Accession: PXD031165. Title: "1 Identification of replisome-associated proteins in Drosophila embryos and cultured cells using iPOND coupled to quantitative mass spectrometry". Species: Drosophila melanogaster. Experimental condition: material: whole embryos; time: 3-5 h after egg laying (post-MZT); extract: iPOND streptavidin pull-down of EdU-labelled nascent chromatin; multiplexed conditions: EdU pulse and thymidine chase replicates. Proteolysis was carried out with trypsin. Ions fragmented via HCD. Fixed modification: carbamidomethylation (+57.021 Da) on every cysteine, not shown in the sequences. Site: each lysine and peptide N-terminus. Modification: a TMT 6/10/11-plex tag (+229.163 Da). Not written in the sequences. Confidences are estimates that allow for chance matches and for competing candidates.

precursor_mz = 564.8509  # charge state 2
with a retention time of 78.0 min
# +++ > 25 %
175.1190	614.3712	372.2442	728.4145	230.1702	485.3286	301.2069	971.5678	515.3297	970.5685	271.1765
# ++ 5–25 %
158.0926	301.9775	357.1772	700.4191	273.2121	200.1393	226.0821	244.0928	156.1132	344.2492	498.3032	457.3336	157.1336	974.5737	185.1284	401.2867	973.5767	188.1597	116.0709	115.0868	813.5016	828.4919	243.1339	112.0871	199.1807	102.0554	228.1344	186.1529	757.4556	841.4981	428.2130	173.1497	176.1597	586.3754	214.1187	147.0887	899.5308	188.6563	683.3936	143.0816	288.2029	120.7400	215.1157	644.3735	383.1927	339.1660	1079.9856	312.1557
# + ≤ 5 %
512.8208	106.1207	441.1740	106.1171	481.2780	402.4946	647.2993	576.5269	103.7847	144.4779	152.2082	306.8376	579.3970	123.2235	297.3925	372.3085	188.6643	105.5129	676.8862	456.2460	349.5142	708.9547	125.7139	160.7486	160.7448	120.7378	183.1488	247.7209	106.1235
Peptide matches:
- AAIENILR (0.99)
Mods: only the fixed ones
Elemental formula: C47[13C]4H90N13[15N]O14
Calculated mass: 1127.6865 Da
Error: +0.6 ppm
Share of listed intensity explained: 70%
Backbone bonds with an ion: 7 of 7
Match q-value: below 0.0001
From protein: Inositol-3-phosphate synthase (Inos, O97477)
Location: 490-497
Order not shown by the fragments: none
Assigned peaks:
ion	m/z
Imm-E	102.0554
Imm-R-NH3	112.0871
internal AI-CO	157.1336
y1-NH3+	158.0926
y1+	175.1190
internal AI	185.1284
internal NI-CO	200.1393
internal EN-H2O	226.0821
internal NI	228.1344
tag ion	230.1702
internal IE	243.1339
internal EN	244.0928
y2-NH3+	271.1765
a1+	273.2121
y2+	288.2029
b1+	301.2069
internal IEN-H2O	339.1660
a2+	344.2492
internal IEN	357.1772
b2+	372.2442
y3+	401.2867
internal AIEN	428.2130
a3+	457.3336
b3+	485.3286
y4-NH3+	498.3032
y4+	515.3297
a4+	586.3754
b4+	614.3712
y5+	644.3735
a5+	700.4191
b5+	728.4145
y6+	757.4556
a6+	813.5016
y7+	828.4919
b6+	841.4981